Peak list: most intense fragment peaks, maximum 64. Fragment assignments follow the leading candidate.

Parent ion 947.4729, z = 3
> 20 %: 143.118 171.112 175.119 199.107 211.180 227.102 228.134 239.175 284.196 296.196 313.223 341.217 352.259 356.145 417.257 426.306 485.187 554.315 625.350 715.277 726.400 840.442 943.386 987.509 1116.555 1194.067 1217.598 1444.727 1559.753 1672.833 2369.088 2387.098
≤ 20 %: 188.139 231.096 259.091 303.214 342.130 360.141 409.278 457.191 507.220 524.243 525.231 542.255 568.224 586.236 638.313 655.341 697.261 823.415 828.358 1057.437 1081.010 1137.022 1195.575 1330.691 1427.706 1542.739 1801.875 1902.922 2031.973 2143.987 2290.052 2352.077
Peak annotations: 175.119 y1 +R; 303.214 y2 +K; 417.257 y3 +N; 554.315 y4 +H; 625.350 y5 +A; 726.400 y6 +T; 840.442 y7 +N; 987.509 y8 +F; 1116.555 y9 +E; 1217.598 y10 +T; 1330.691 y11 +L; 1444.727 y12 +N; 1559.753 y13 +D; 1672.833 y14 +L; 1801.875 y15 +E; 1902.922 y16 +T; 2031.973 y17 +E; 1081.010 y18^2 +E; 2290.052 y19 +E; 2387.098 y20 +P; 1194.067 y20^2; 171.112 b2 +GL; 284.196 b3 +L; 341.217 b4 +G; 823.415 y7-NH3; 1427.706 y12-NH3; 1542.739 y13-NH3; 2143.987 y18-NH3; 1137.022 y19-NH3^2; 2369.088 y20-H2O; 143.118 a2; 313.223 a4; 199.107 internal PE-CO; 227.102 internal PE; 228.134 internal NL; 231.096 internal ET; 259.091 internal EE; 342.130 internal EET-H2O; 356.145 internal PEE; 360.141 internal EET; 485.187 internal PEEE; 586.236 internal PEEET; 715.277 internal PEEETE
Candidate sequences:
  GLLGLPEEETELDNLTEFNTAHNKR	secure
Modified residues: none; Theoretical neutral mass: 2839.3988 Da; Cleavages seen: 23 of 24

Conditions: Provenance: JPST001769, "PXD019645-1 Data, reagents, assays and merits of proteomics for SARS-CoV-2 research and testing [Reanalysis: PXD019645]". The protease used was trypsin. Analysis was carried out on Orbitrap Fusion Lumos.